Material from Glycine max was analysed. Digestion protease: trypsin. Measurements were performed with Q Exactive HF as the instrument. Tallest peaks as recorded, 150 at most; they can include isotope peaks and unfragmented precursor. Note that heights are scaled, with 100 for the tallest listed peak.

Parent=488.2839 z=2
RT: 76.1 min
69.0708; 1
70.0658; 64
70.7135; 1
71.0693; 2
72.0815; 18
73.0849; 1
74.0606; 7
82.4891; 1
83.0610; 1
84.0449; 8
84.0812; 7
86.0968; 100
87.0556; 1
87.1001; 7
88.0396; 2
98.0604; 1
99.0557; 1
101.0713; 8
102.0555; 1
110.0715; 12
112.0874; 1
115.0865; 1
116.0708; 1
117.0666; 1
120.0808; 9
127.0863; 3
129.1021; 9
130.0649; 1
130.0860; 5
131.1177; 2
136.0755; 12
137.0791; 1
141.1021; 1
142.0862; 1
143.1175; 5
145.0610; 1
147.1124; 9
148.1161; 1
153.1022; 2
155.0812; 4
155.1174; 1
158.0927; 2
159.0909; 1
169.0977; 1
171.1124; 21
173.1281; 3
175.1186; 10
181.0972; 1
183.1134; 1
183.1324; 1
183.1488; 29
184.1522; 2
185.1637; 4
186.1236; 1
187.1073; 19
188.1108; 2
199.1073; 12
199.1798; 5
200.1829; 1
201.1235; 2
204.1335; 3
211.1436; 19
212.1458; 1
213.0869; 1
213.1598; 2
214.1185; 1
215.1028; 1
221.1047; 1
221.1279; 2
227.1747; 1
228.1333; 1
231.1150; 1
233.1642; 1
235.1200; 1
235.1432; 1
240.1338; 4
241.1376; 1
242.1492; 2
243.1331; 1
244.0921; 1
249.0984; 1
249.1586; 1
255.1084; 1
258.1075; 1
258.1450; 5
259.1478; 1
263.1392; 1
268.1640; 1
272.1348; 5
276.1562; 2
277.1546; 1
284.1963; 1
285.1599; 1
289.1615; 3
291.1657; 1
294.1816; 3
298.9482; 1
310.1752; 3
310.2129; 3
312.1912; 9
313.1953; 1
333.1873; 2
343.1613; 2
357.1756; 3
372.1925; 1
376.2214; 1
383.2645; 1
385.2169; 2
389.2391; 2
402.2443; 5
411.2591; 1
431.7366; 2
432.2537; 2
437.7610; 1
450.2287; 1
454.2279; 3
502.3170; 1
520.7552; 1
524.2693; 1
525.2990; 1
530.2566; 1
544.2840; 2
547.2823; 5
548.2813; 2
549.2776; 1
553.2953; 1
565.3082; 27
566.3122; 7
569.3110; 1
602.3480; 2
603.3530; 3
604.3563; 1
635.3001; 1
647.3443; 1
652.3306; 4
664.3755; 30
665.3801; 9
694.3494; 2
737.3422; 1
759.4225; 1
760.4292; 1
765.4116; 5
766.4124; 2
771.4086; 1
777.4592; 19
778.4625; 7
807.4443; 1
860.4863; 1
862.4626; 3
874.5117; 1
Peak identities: 175.1186 is y1 +R, 289.1615 is y2 +N, 402.2443 is y3 +L, 565.3082 is y4 +Y, 664.3755 is y5 +V, 777.4592 is y6 +L, 874.5117 is y7 +P, 437.7610 is y7++, 199.1073 is b2 +TP, 312.1912 is b3 +L, 411.2591 is b4 +V, 158.0927 is y1-NH3, 272.1348 is y2-NH3, 385.2169 is y3-NH3, 647.3443 is y5-NH3, 181.0972 is b2-H2O, 294.1816 is b3-H2O, 74.0606 is a1, 171.1124 is a2, 284.1963 is a3, 383.2645 is a4, 183.1488 is internal PL-CO, 185.1637 is internal LV-CO, 211.1436 is internal PL, 213.1598 is internal LV, 228.1333 is internal LN, 235.1432 is internal VY-CO, 249.1586 is internal YL-CO, 263.1392 is internal VY, 277.1546 is internal YL, 310.2129 is internal PLV, 376.2214 is internal LVY, 70.0658 is P immonium, 72.0815 is V immonium, 86.0968 is L/I immonium, 87.0556 is N immonium, 112.0874 is R-NH3 immonium, 136.0755 is Y immonium, 71.0693 is P immonium iso1, 73.0849 is V immonium iso1, 87.1001 is L/I immonium iso1, 137.0791 is Y immonium iso1, 184.1522 is internal PL-CO iso1, 212.1458 is internal PL iso1, 313.1953 is b3 iso1, 566.3122 is y4 iso1, 665.3801 is y5 iso1, 778.4625 is y6 iso1
First choice: TPLVYLNR
Confidence: 99%
PTMs: none | Chemical formula: C45H74N12O12 | Precursor mass error: -1.7 ppm | Intensity explained: 66% | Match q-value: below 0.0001 | Protein: Cysteine synthase (OAS-TL1, C6TMX6) | Protein positions: 19-26 | Protein's organism: Glycine max | Observed mass: 974.553 Da | Order not shown by the fragments: none